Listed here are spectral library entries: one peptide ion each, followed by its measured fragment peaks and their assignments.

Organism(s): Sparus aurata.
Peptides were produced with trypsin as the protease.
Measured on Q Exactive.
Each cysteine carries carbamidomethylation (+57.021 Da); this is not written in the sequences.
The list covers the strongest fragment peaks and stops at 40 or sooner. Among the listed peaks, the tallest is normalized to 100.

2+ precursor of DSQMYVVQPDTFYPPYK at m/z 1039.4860
147.112	7 (y1);
175.118	8;
203.065	5 (b2);
215.137	5;
216.097	7 (int. SQ);
228.133	6 (int. VQ);
233.127	6;
282.143	5;
313.112	13 (b3-H2O);
331.123	30 (b3);
371.191	5;
376.184	12;
394.178	5 (int. MYV);
407.227	9 (y3);
462.163	18 (b4);
486.269	6 (y4-H2O);
504.279	100 (y4);
596.268	6;
625.226	12 (b5);
667.343	8 (y5);
677.359	7;
724.289	10 (b6);
915.456	6 (y7);
1044.541	5;
1045.550	6;
1102.497	5;
1127.533	31 (y9);
1208.605	6;
1238.567	10 (y10-NH3);
1255.599	5 (y10);
1308.688	6;
1354.662	17 (y11);
1355.665	17 (y11 iso1);
1453.726	7 (y12);
1454.722	10 (y12 iso1);
1514.701	7;
1532.804	6;
1607.687	7;
1616.793	6 (y13);
1617.786	7 (y13 iso1)
Assignment confidence: 99%

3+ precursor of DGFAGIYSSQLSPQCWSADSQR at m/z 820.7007
173.128	25 (int. LS-CO);
175.118	21 (y1);
185.164	17;
187.143	16;
201.122	20 (int. LS);
213.159	13;
216.097	14 (int. SQ);
226.117	54 (int. PQ);
246.126	17;
251.101	14 (int. YS);
261.154	22;
274.120	14;
316.149	17;
320.122	45 (b3);
332.191	20;
386.147	22 (int. PQC);
390.207	53 (y3);
448.180	28 (b5);
505.235	24 (y4);
533.269	19 (a6);
561.264	22 (b6);
576.270	27 (y5);
609.250	13 (y10-NH3++);
617.764	66 (y10++);
663.302	91 (y6);
699.915	23;
812.945	23;
849.380	61 (y7);
860.430	15;
1009.411	82 (y8);
1048.536	16;
1104.554	17;
1120.443	14 (y9-NH3);
1137.468	12 (y9);
1198.624	29;
1234.520	100 (y10);
1311.709	29;
1321.554	35 (y11);
1382.748	29;
1496.792	15
Assignment confidence: 99%

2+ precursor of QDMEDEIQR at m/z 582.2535
84.044	57 (imm. E-H2O);
84.081	57;
86.096	100 (imm. L/I);
101.071	49 (a1);
102.055	55 (imm. E);
104.053	72 (imm. M);
110.071	20;
120.080	20;
129.102	46;
130.064	15;
130.086	25;
147.112	40;
157.060	19;
159.075	14;
175.118	74 (y1);
187.070	14;
198.086	21;
217.080	22;
226.081	35 (b2-H2O);
227.065	17 (b2-NH3);
244.091	31 (b2);
262.149	17;
270.122	15;
298.117	26;
303.175	29 (y2);
346.121	15;
354.211	15;
358.104	17 (b3-NH3);
416.259	29 (y3);
473.712	35;
545.300	40 (y4);
573.244	76 (parent-H2O++);
617.332	20;
660.326	62 (y5);
718.378	33;
771.358	20 (y6-H2O);
789.368	36 (y6);
847.420	20;
920.405	30 (y7);
1035.434	14 (y8)
Assignment confidence: 99%